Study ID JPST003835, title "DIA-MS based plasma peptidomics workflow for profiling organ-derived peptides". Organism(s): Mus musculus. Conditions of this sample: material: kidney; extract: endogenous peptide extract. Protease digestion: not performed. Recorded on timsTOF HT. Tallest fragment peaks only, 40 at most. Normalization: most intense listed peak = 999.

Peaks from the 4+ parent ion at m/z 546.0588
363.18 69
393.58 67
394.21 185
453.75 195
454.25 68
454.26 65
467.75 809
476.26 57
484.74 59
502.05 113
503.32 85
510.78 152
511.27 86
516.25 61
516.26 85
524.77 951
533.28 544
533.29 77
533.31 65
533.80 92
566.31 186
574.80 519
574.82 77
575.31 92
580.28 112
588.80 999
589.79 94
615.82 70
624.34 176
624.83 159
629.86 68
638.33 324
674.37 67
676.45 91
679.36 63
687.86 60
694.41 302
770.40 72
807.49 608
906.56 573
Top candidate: ARRTNSTFNQVVLKRLFM (fairly high, 90%)
Formula: C96H161N31O25S; Monoisotopic mass: 2180.2001 Da; Matched intensity: 63%; Bonds covered: 8 of 17; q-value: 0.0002; Protein: Large ribosomal subunit protein eL18 (Rpl18, P35980); Residues: 36-53; Species: Mus musculus
Identified fragments: 566.31 is y4, 694.41 is y5, 807.49 is y6, 906.56 is y7, 503.32 is y8++, 394.21 is b7++, 467.75 is b8++, 524.77 is b9++, 588.80 is b10++, 638.33 is b11++, 687.86 is b12++, 770.40 is b7-NH3, 516.25 is b9-NH3++, 580.28 is b10-NH3++, 679.36 is b12-NH3++